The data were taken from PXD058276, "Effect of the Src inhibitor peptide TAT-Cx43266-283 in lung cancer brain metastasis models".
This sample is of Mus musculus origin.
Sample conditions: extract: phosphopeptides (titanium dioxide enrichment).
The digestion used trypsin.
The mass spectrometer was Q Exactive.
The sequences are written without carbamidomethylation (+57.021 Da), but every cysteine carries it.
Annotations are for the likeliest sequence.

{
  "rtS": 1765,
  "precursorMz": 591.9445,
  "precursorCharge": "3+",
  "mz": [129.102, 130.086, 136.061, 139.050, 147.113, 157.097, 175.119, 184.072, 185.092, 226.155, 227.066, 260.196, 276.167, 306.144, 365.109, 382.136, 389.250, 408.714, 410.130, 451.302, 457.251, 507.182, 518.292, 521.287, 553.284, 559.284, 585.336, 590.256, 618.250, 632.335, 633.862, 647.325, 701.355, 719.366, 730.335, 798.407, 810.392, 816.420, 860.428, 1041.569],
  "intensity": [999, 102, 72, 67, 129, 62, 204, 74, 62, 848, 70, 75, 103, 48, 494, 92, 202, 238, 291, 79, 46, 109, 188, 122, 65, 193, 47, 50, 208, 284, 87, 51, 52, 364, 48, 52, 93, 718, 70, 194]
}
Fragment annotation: y1 175.119 | y2 276.167 | y3 389.250 | y4 518.292 | y5 632.335 | y6 719.366 | y7 816.420 | y7²⁺ 408.714 | y9 1041.569 | y9²⁺ 521.287 | y10²⁺ 585.336 | y11²⁺ 633.862 | b2 227.066 | y6-H2O 701.355 | y7-H2O 798.407 | b4-H3PO4 410.130 | b5-H3PO4 507.182 | b8-H3PO4 860.428 | prec-H3PO4³⁺ 559.284 | internal PS-CO 157.097 | internal PS 185.092 | internal PK 226.155 | internal PKPK 451.302
Leading candidate: (-17.03)-QDS(+79.97)NPKPKPSNEITR, secure
Mods: cyclisation to pyroglutamate on the N-terminus and phosphorylation on S3
Formula: C71H117N22O29P
Calculated monoisotopic mass: 1772.8094 Da
Share of listed intensity explained: 63%
Cleavages seen: 11 of 14
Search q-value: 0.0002
Neutral mass: 1772.812 Da
Residues whose order the peaks leave open: Q1-D2, S3-N4, P7-K8